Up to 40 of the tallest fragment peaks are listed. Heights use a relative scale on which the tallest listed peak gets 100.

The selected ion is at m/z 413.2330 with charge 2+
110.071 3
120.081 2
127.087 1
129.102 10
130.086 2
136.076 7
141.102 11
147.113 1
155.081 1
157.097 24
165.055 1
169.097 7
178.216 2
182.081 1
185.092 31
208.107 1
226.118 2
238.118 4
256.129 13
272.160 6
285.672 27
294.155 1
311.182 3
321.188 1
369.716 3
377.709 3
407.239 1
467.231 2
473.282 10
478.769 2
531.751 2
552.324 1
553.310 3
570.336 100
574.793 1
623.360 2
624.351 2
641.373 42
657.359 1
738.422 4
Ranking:
#1 SPAPGRLGA - likely
#2 SPAPQGRL - long shot
More than one peptide fits the precursor and some of the fragments.
Precursor neutral mass: 824.451 Da
Identified fragments for the first candidate:
- 570.336: y(6)
- 641.373: y(7)
- 185.092: b(2)
- 285.672: y(6)^2+
- 157.097: a(2)
- 256.129: b(3)
- 141.102: int. PA-CO
- 473.282: y(5)
- 169.097: int. PA
- 238.118: b(3)-H2O
- 738.422: y(8)
- 311.182: int. PGR
- 369.716: y(8)^2+
- 553.310: y(6)-NH3
- 624.351: y(7)-NH3
- 226.118: int. APG
- 127.087: int. PG-CO
- 155.081: int. PG
- 321.188: y(7)^2+

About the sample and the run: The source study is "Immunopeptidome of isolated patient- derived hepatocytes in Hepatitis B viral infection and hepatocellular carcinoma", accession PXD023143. Sample organism: Homo sapiens. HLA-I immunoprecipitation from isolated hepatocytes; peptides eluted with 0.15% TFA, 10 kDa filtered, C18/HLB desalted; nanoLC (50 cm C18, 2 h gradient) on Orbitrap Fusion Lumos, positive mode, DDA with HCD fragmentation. Sample details: extract: HLA-I bound peptides (immunoprecipitation). These are peptides measured without any protease digest. Precursors were fragmented using HCD; instrument: Orbitrap Fusion Lumos.